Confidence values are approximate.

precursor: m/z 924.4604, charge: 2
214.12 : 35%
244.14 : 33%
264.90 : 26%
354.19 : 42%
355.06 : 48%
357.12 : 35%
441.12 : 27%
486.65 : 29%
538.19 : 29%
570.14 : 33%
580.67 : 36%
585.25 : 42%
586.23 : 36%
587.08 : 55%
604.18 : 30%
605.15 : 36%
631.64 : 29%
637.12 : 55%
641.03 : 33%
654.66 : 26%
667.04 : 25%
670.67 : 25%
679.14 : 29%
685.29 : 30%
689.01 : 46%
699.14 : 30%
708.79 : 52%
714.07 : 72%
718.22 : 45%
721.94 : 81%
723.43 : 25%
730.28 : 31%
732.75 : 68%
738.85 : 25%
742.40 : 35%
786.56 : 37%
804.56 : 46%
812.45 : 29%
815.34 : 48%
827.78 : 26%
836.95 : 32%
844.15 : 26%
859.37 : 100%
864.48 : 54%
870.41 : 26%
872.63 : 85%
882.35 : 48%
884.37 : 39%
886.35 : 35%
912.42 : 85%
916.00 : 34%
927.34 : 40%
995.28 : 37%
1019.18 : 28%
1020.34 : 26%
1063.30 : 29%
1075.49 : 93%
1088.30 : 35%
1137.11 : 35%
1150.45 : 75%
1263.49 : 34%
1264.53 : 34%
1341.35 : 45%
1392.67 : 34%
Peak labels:
ion	m/z
b2	214.12
y2	244.14
y3-H2O	354.19
y6 or b5	585.25
y7	714.07
y8	815.34
y10	1063.30
y11	1150.45
y12 or b11	1263.49
y13	1392.67
Hits:
1) VNQNELSFTTEGGVQPK, 90%
Mods: none
Theoretical neutral mass: 1846.9061 Da
Cleavages seen: 7 of 16
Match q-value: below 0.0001
Protein: N-acetylmuramoyl-L-alanine amidase (Tery_0339, Q119L2)
Stretches of unproven order: V1-N2, Q3-N4, E5-L6, F8-T9, E11-Q15, P16-K17

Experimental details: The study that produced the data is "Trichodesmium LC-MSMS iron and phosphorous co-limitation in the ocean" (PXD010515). The specimen is from Trichodesmium erythraeum IMS101. Conditions of this sample: strain: IMS101. Peptides were generated by digestion with trypsin. What were the spectra measured on? Orbitrap Fusion. The fragment scans are low resolution (about ±0.5 m/z).